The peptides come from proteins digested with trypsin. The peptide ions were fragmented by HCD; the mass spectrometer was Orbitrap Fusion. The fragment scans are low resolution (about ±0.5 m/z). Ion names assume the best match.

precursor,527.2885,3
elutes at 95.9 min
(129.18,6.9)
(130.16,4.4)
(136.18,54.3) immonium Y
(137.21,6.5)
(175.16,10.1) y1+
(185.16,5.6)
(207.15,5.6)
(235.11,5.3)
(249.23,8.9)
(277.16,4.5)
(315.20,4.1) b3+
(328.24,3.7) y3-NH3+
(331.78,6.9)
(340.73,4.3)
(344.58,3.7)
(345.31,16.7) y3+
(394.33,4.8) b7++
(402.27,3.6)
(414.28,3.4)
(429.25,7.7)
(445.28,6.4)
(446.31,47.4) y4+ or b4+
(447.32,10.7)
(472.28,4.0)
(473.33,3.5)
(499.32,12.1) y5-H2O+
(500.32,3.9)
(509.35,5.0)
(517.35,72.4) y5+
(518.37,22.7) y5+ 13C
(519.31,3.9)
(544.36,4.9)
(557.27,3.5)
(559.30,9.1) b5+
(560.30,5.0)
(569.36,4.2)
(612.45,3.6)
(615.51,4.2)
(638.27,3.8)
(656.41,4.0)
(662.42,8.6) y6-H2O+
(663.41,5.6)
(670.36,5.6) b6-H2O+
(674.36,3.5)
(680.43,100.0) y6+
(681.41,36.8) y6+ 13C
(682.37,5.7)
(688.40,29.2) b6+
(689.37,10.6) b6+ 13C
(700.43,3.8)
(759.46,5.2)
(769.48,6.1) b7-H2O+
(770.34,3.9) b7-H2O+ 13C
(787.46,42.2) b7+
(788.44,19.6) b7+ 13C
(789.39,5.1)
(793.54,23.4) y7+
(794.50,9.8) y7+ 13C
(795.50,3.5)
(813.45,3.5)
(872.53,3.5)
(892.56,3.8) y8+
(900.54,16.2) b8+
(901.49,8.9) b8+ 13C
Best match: DKAMLEVLYATGLR
Posterior probability: 99%
Next best: none in contention
PTMs: none
Molecular formula: C70H118N18O21S
Precursor mass error: -0.2 ppm
Intensity explained: 76%
Bond coverage: 8 of 13
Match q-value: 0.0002
Precursor neutral mass: 1578.844 Da
Order not shown by the fragments: D1-A3, M4-L5, A10-T11, G12-L13